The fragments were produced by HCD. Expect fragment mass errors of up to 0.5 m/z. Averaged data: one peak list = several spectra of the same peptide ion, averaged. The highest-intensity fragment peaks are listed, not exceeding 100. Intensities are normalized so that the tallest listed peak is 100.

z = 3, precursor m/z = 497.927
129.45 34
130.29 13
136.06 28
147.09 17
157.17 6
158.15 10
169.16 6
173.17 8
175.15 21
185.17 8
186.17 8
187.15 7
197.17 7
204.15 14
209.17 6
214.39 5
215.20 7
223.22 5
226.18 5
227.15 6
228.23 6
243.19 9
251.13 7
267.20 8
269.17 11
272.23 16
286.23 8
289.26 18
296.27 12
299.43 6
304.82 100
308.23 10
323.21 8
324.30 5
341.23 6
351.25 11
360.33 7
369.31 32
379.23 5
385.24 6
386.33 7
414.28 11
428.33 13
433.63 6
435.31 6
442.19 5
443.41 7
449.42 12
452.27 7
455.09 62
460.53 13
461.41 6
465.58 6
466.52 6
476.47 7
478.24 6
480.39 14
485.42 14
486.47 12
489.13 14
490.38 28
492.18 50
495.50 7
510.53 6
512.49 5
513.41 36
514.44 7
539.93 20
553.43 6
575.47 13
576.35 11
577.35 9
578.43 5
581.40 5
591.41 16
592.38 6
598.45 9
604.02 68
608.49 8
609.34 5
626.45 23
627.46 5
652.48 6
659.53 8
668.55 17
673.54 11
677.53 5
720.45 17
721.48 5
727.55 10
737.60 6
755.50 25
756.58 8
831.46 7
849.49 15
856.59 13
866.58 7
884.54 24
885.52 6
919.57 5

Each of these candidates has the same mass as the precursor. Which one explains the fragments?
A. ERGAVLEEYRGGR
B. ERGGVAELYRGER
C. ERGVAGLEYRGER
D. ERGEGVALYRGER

Option A.

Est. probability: 99%
Annotation:
175.15,y1
289.26,y3
369.31,y6^2+
490.38,y8^2+
539.93,y9^2+
575.47,y10^2+
604.02,y11^2+
455.09,y12^3+
286.23,b2
414.28,b4
513.41,b5
626.45,b6
755.50,b7
884.54,b8
659.53,b12^2+
157.17,y1-H2O
158.15,y1-NH3
215.20,y2-NH3
272.23,y3-NH3
428.33,y4-NH3
591.41,y5-NH3
720.45,y6-NH3
849.49,y7-NH3
269.17,b2-NH3
304.82,y5^2+ or b6-H2O^2+
492.18,parent-H2O^3+
136.06,imm(Y)
514.44,b5 isotope
592.38,y5-NH3 isotope
627.46,b6 isotope
721.48,y6-NH3 isotope
756.58,b7 isotope
885.52,b8 isotope